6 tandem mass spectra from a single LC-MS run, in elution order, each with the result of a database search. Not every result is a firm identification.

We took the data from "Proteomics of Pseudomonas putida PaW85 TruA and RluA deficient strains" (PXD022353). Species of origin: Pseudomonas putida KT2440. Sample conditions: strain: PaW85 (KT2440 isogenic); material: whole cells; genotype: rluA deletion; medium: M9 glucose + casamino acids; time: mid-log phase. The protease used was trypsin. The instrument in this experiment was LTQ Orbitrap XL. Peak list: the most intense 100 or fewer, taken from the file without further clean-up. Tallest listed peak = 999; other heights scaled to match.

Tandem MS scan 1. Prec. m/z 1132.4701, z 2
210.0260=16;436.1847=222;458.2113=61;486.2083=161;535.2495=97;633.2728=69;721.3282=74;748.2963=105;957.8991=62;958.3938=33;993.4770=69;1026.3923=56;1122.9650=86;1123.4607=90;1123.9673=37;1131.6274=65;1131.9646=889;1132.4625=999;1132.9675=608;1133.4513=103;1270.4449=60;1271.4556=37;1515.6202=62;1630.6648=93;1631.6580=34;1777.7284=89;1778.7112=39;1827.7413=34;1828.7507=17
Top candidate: SGGFHFDYDEDSGKWVC[Carbamidomethyl]EK at M+1 (secure, 99%)
Labelled peaks: precursor²⁺ M+1 = 1132.4625 | precursor²⁺ = 1131.9646 | precursor²⁺ M+2 = 1132.9675 | y3 = 436.1847 | b5 = 486.2083 | b7 = 748.2963 | y4 = 535.2495 | y13 = 1630.6648 | precursor-H2O²⁺ M+1 = 1123.4607 | y14 = 1777.7284 | precursor-H2O²⁺ = 1122.9650 | y5 = 721.3282 | b6 = 633.2728 | y8 = 993.4770 | y15²⁺ = 957.8991 | y12 = 1515.6202 | a5 = 458.2113 | b11 = 1270.4449 | b9 = 1026.3923 | precursor-H2O²⁺ M+2 = 1123.9673 | b11 M+1 = 1271.4556 | y13 M+1 = 1631.6580 | b16 = 1827.7413 | y15²⁺ M+1 = 958.3938 | b16 M+1 = 1828.7507

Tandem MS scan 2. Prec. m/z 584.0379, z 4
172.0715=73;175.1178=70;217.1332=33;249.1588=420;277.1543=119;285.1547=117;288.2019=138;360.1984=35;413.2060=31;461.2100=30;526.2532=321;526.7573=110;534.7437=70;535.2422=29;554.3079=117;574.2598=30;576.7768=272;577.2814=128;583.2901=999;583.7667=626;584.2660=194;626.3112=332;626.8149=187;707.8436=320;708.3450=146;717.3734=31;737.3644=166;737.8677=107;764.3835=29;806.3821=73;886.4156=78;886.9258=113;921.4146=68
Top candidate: NGIYLEDLYVTPEHRGDGAGR at M+1 (secure, 99%)
Labelled peaks: internal IY-CO = 249.1588 | y12²⁺ = 626.3112 | y10²⁺ = 526.2532 | y13²⁺ = 707.8436 | y11²⁺ = 576.7768 | y12²⁺ M+1 = 626.8149 | y13²⁺ M+1 = 708.3450 | internal PEHRG = 577.2814 | internal IY = 277.1543 | b3 = 285.1547 | y10²⁺ M+1 = 526.7573 | y16²⁺ = 886.4156 | b2 = 172.0715 | y1 = 175.1178 | y4 = 360.1984 | y8²⁺ = 413.2060 | y14²⁺ = 764.3835

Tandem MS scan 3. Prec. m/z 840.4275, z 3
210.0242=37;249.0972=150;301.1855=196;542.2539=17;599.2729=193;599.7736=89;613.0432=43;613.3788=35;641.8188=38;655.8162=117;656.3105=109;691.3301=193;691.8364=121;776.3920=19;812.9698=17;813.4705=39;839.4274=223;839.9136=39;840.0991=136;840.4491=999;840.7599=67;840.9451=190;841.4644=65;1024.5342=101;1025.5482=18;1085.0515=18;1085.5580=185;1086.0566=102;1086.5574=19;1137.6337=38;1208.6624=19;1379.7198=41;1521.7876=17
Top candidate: VRNNEFDHANLALGIEEAHALGK at M+1 (probable, 90%)
Labelled peaks: b10²⁺ = 599.2729 | b12²⁺ = 691.3301 | precursor³⁺ = 840.0991 | b12²⁺ M+1 = 691.8364 | b11²⁺ = 655.8162 | y10 = 1024.5342 | b10²⁺ M+1 = 599.7736 | y11 = 1137.6337 | b14²⁺ = 776.3920 | y12 = 1208.6624 | b9²⁺ = 542.2539

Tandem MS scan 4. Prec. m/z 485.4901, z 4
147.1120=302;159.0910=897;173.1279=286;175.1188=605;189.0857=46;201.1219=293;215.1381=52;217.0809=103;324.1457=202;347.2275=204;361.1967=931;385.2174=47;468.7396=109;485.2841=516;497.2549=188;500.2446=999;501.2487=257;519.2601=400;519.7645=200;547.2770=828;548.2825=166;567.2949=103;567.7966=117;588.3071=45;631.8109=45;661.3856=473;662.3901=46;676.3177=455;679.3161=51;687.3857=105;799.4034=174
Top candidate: RVEDLWHTPQEWWR at M+1 (secure, 99%)
Labelled peaks: b4 = 500.2446 | y2 = 361.1967 | imm. W = 159.0910 | y3 = 547.2770 | y1 = 175.1188 | y4 = 676.3177 | b8²⁺ = 519.2601 | b4 M+1 = 501.2487 | internal WH = 324.1457 | b8²⁺ M+1 = 519.7645 | b6 = 799.4034 | y3 M+1 = 548.2825 | b7²⁺ = 468.7396 | b3 = 385.2174 | b10²⁺ = 631.8109

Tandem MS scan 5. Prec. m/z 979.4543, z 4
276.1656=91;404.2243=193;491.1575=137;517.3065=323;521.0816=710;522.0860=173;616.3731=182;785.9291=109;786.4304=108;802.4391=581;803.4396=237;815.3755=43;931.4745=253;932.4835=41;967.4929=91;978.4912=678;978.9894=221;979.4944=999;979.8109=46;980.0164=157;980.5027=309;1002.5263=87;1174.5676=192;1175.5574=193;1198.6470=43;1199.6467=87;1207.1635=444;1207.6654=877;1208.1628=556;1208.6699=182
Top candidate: FSQYLLDSDKGYETVMQMGQTTNTGDAEGEVLQTR at M+2 (uncertain, 55%); or something unlisted (uncertain, 45%)
Labelled peaks: y7 = 802.4391 | y4 = 517.3065 | y8 = 931.4745 | y7 M+1 = 803.4396 | y3 = 404.2243 | y11 = 1174.5676 | y5 = 616.3731 | y2 = 276.1656 | y9 = 1002.5263 | b14-H2O²⁺ = 815.3755 | y8 M+1 = 932.4835

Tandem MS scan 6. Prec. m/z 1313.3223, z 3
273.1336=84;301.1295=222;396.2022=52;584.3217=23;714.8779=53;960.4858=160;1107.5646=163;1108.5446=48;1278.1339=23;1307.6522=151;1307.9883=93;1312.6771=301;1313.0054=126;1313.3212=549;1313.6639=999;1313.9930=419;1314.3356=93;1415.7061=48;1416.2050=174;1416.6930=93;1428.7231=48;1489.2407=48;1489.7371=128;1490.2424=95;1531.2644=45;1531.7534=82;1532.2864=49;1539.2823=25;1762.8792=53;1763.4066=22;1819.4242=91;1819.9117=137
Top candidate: HYLGLNYVFPIASDQSLTLDFN[Deamidated]GYKSDINNKYVK (uncertain, 55%); or something unlisted (uncertain, 45%)
Labelled peaks: precursor³⁺ M+1 = 1313.6639 | precursor³⁺ = 1313.3212 | precursor³⁺ M+2 = 1313.9930 | b2 = 301.1295 | y25²⁺ = 1416.2050 | b9 = 1107.5646 | b8 = 960.4858 | precursor-NH3³⁺ = 1307.6522 | y32²⁺ M+1 = 1819.9117 | y26²⁺ = 1489.7371 | y26²⁺ M+1 = 1490.2424 | precursor³⁺ M+3 = 1314.3356 | precursor-NH3³⁺ M+1 = 1307.9883 | y32²⁺ = 1819.4242 | a2 = 273.1336 | y12²⁺ = 714.8779 | y31²⁺ = 1762.8792 | b3-H2O = 396.2022 | y27²⁺ = 1539.2823 | b5 = 584.3217